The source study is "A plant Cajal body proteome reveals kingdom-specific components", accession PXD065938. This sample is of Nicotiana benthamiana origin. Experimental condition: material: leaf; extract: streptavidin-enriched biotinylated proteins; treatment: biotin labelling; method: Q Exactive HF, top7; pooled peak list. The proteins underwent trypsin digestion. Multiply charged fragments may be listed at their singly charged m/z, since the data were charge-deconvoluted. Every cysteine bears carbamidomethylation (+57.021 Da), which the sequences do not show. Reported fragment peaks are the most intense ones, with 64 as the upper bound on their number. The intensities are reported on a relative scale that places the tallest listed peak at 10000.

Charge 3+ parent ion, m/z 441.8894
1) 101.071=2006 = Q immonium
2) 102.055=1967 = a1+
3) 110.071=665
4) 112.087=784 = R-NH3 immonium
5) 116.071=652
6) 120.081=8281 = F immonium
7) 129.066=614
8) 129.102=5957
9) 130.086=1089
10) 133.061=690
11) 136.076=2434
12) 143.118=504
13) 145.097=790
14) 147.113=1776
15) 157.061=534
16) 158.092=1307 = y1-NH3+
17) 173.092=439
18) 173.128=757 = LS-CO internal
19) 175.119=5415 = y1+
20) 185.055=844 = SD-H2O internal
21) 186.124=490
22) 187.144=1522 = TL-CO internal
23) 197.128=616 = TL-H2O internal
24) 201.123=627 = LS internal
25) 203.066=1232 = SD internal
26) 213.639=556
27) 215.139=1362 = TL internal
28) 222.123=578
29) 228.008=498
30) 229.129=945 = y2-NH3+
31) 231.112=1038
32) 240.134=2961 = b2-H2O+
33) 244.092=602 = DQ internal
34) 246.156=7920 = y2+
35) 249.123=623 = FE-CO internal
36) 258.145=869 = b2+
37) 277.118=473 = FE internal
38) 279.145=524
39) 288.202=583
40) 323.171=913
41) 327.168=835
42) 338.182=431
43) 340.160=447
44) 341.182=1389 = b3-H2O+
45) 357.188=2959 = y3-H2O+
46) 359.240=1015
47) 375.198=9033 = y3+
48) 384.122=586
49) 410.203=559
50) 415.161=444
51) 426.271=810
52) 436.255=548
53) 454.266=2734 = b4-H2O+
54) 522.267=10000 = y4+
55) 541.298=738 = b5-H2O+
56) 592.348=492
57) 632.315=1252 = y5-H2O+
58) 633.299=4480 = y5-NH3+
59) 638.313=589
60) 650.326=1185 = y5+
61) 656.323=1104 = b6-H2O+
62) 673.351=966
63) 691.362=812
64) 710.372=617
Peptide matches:
* EKTLSDQFEAR (confidence 0.99)
PTMs: none
Error: -0.2 ppm
Share of listed intensity explained: 71%
Neutral mass: 1322.646 Da
Residues the ladder does not order: E1-K2, T3-D6